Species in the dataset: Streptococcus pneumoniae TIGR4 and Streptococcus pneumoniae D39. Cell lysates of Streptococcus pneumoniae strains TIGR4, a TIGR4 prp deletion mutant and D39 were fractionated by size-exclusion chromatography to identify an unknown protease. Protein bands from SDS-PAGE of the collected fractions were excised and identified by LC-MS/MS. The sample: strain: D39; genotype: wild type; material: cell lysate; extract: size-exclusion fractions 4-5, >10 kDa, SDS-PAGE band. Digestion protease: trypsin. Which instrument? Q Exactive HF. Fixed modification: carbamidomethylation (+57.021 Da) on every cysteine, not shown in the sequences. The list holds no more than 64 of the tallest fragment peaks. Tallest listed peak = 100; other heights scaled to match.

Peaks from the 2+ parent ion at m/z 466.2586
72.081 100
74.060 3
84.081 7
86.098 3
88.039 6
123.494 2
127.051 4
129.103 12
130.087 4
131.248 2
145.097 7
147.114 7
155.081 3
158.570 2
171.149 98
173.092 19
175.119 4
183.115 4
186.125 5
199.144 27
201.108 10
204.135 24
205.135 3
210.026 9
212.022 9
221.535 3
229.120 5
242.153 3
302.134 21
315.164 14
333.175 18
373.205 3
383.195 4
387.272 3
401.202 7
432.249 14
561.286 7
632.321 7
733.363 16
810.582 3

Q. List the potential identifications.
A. VVTAEVEGK
Probability correct: 99%

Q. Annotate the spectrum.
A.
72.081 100 imm V
74.060 3 imm T
84.081 7 imm K-NH3
86.098 3 unknown
88.039 6 unknown
123.494 2 unknown
127.051 4 unknown
129.103 12 y1-H2O
130.087 4 y1-NH3
131.248 2 unknown
145.097 7 internal TA-CO
147.114 7 y1
155.081 3 internal TA-H2O
158.570 2 unknown
171.149 98 a2
173.092 19 internal TA
175.119 4 unknown
183.115 4 unknown
186.125 5 y2-H2O
199.144 27 b2
201.108 10 unknown
204.135 24 y2
205.135 3 unknown
210.026 9 unknown
212.022 9 unknown
221.535 3 unknown
229.120 5 internal EV
242.153 3 unknown
302.134 21 internal TAE
315.164 14 y3-H2O
333.175 18 y3
373.205 3 unknown
383.195 4 unknown
387.272 3 unknown
401.202 7 internal VTAE
432.249 14 y4
561.286 7 y5
632.321 7 y6
733.363 16 y7
810.582 3 unknown

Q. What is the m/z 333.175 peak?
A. m/z 333.175 is y3: the last 3 residues (EGK), charge 1+.

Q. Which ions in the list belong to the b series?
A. b2.

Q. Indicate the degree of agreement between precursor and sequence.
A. Since the calculated m/z is 466.2584, the error works out to +0.5 ppm.

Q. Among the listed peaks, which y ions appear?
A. y1, y2, y3, y4, y5, y6 and y7.